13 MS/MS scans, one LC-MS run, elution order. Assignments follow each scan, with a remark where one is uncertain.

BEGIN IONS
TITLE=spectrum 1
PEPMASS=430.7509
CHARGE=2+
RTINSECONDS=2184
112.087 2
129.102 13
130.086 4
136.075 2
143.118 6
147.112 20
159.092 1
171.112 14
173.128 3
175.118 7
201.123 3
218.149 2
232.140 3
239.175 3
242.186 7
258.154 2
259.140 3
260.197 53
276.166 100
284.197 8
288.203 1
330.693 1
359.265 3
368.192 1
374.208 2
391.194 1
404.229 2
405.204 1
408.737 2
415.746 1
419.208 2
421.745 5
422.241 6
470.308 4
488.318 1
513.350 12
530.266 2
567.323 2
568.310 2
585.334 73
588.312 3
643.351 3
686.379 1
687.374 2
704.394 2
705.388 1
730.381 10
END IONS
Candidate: ISIRDTR - 75% / something else - 25%
Fragment ions:
112.09  immonium R-NH3
173.13  a2+
175.12  y1+
201.12  b2+
258.15  y2-H2O+
259.14  y2-NH3+
276.17  y2+
330.69  y5++
374.21  y6++
391.19  y3+
421.75  parent-H2O++
422.24  parent-NH3++
470.31  b4+
530.27  y4-NH3+
567.32  b5-H2O+
568.31  b5-NH3+
585.33  b5+
643.35  y5-NH3+
686.38  b6+
730.38  y6-NH3+

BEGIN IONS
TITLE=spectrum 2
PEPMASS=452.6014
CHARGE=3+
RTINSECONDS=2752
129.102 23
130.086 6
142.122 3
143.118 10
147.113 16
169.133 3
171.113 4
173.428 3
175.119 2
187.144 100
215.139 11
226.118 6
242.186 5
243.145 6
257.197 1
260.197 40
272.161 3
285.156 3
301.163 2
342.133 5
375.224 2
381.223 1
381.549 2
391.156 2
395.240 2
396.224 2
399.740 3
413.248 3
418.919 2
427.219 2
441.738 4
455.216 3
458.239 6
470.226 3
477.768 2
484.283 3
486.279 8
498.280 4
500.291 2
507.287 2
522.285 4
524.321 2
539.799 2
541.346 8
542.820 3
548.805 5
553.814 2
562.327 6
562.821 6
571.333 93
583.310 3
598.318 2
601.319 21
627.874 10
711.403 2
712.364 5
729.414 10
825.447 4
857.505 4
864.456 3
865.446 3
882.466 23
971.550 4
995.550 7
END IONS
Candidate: unassigned

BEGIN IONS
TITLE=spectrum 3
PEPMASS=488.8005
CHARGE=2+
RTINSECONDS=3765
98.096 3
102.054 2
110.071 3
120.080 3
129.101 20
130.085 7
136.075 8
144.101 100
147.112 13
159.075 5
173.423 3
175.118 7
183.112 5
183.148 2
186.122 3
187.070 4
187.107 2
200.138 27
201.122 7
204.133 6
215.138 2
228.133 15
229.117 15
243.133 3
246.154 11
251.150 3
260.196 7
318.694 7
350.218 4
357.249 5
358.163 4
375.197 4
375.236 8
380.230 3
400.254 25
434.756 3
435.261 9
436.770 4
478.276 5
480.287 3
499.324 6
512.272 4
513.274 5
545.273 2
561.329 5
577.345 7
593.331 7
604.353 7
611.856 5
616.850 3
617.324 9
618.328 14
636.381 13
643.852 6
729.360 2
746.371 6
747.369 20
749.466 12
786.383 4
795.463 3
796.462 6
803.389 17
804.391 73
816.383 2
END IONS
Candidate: QVLPPPVAR - 30% / something else - 70%
Fragment ions:
175.12  y1+
200.14  a2+
228.13  b2+
246.15  y2+
318.69  y6++
375.24  y7++
480.29  parent-NH3++
636.38  y6+
749.47  y7+

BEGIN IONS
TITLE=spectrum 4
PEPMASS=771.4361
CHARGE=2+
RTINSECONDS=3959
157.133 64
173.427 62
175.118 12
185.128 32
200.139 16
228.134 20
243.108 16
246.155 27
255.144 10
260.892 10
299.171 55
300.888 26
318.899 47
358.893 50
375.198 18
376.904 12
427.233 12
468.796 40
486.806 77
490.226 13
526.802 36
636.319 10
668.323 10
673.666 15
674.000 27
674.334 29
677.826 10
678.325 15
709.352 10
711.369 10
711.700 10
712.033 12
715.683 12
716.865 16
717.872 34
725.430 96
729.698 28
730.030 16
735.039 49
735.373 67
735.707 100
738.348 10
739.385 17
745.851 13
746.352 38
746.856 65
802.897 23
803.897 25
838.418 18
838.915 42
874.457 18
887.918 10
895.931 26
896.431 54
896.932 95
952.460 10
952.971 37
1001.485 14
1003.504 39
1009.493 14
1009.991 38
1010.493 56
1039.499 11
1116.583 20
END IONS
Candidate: no confident match

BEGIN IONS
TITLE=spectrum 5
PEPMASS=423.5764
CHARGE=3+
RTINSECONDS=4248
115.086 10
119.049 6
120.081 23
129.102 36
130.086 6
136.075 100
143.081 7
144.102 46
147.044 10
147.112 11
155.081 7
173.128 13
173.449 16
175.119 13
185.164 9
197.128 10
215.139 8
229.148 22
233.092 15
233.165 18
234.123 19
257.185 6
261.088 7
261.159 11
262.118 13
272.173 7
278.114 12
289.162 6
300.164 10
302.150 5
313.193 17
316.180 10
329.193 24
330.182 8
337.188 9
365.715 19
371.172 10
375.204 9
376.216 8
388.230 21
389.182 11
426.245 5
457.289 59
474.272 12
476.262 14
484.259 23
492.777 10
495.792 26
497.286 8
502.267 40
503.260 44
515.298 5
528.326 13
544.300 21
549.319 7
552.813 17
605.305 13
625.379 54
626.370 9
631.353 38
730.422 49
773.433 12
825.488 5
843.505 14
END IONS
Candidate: AAPGFSLPAPGRK - 90%
Explained intensity: 30% | From protein: Isopentenyl-diphosphate delta-isomerase (CLOSTASPAR_04462, C0D5B6) | Position in protein: 440-452 | Order not shown by the fragments: G4-F5, S6-L7, P10-R12
Fragment ions:
115.09  a2+
120.08  immonium F
129.10  y1-H2O+
130.09  y1-NH3+
143.08  b2+
147.11  y1+
229.15  y4++
302.15  internal PGF
313.19  y6++
376.22  y11+++
389.18  internal PGFS
457.29  y4+
502.27  internal PGFSL
515.30  y10++
528.33  y5+
625.38  y6+
825.49  y8+
Looks chimeric with: YNFIVKDVNR, charge 3, m/z 423.23; its peaks: y1+ 175.12, b2+ 278.11, y2+ 289.16, y3+ 388.23, y4+ 503.26, y5+ 631.35, y6+ 730.42, y7+ 843.51

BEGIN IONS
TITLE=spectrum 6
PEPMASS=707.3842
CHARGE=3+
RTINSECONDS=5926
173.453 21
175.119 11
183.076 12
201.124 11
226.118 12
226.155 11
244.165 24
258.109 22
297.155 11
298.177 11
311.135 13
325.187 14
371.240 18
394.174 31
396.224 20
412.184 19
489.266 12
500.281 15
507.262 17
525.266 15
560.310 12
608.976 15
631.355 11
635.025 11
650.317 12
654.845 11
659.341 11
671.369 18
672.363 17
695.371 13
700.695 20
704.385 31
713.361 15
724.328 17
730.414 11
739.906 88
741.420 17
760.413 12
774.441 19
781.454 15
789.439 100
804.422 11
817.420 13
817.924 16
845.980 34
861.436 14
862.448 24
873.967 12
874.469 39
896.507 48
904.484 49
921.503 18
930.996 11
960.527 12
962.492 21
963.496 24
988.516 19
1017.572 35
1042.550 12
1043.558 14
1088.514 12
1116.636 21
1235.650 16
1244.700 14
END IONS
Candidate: EAQTLVAVEDLYRPYKPK - 90%
Explained intensity: 34% | Order not shown by the fragments: E1-A2, E9-K16, P17-K18
Fragment ions:
183.08  b2-H2O+
226.16  y2-H2O+
244.17  y2+
311.14  b3-H2O+
412.18  b4-H2O+
525.27  b5-H2O+
654.85  y10++
695.37  b7-H2O+
704.39  y11++
739.91  y12++
789.44  y13++
845.98  y14++
896.51  y15++
960.53  y16++

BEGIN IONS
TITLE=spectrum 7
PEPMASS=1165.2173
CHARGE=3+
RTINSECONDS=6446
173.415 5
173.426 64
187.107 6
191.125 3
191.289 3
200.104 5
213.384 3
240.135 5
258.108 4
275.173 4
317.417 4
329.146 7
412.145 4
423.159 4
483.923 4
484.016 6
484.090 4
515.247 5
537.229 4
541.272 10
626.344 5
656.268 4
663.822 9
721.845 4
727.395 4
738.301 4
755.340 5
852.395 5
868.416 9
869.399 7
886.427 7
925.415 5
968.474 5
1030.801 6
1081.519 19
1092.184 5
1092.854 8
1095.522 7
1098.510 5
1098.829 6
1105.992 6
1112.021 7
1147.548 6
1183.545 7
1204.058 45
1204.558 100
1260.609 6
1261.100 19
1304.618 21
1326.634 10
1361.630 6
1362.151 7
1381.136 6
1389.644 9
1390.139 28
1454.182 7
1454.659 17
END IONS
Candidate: none found

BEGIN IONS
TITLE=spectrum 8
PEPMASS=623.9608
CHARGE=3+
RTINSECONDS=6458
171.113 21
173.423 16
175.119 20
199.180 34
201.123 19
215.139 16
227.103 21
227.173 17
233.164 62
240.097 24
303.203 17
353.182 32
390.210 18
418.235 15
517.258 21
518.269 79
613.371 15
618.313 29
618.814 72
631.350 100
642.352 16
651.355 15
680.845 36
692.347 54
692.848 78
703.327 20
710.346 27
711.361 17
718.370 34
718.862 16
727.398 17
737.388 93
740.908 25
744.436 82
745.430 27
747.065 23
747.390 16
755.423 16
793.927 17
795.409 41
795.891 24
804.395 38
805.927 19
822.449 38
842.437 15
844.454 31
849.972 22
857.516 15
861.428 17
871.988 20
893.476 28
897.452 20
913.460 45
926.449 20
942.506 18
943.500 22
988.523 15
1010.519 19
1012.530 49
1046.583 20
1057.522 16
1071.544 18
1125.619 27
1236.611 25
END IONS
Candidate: no peptide assigned

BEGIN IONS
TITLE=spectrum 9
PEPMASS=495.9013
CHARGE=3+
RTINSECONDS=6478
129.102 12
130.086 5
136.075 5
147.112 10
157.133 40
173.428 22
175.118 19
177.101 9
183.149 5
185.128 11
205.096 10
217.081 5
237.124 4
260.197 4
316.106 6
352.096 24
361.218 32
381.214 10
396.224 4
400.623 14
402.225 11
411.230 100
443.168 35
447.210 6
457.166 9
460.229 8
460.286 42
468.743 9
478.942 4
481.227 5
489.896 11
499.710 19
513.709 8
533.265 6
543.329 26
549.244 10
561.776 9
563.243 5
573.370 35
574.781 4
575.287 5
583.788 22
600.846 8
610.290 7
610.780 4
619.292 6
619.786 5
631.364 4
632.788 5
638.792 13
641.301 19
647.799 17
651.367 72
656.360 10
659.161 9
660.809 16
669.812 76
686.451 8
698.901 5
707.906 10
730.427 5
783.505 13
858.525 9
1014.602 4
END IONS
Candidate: no confident match

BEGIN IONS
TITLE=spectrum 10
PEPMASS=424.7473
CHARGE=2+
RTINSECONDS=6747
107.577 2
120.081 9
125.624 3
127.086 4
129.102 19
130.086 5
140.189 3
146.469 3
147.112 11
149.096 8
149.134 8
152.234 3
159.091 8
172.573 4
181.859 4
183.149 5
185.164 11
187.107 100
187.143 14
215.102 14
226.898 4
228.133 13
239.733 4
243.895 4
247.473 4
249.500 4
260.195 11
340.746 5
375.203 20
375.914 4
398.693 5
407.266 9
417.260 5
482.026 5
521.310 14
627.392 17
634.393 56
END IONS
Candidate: DVLNFLK - 90%
Explained intensity: 66% | Order not shown by the fragments: D1-V2
Fragment ions:
120.08  immonium F
129.10  y1-H2O+
130.09  y1-NH3+
147.11  y1+
187.11  a2+
215.10  b2+
228.13  internal LN
260.20  y2+
375.20  internal LNF
407.27  y3+
521.31  y4+
634.39  y5+

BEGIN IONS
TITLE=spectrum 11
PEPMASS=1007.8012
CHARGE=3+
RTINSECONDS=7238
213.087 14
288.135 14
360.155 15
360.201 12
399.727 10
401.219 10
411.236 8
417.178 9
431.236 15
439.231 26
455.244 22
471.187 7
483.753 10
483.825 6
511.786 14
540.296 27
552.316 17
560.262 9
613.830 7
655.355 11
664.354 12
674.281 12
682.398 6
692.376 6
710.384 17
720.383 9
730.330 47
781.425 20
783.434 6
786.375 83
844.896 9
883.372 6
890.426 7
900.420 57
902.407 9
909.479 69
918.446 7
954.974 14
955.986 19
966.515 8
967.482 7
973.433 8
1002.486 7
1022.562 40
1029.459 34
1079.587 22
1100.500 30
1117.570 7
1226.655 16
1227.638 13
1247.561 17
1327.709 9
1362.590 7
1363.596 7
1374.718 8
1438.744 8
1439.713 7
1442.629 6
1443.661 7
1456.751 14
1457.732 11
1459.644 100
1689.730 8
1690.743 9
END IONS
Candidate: not identified

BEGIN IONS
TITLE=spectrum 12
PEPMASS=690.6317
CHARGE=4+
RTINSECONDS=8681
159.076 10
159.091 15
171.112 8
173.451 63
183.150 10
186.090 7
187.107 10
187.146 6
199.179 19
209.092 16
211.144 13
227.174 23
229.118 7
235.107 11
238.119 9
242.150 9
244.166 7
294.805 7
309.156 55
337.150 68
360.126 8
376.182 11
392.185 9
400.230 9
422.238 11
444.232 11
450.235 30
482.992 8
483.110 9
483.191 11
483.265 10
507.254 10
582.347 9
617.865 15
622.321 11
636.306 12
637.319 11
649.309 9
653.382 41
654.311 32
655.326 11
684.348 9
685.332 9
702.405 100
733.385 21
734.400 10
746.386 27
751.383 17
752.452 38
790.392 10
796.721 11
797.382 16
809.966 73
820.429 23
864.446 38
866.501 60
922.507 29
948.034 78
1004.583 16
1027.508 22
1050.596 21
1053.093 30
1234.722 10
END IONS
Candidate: unassigned
Some peaks fit a peptide that may have been co-isolated: EPGALGEPLYLDVVAALKGTKFDQVK, charge 4, m/z 690.38; its peaks: b7+ 654.31, b9+ 864.45, b10+ 1027.51, y9+ 1050.60, y11+ 1234.72

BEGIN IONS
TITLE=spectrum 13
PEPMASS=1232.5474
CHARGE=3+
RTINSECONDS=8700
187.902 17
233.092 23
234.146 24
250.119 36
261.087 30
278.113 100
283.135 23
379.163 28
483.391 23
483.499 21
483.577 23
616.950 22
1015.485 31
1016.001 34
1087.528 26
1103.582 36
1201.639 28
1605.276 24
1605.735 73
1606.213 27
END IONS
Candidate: none found

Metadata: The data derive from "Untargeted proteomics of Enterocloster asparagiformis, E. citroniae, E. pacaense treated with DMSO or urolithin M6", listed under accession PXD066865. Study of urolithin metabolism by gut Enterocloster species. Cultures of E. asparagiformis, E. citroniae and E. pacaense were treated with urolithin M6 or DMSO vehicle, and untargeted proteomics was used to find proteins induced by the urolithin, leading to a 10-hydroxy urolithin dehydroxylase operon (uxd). Sample conditions: material: cell lysate; treatment: vehicle (DMSO); time: 4 h. The enzyme used for digestion was trypsin. The spectra were recorded on Orbitrap Fusion.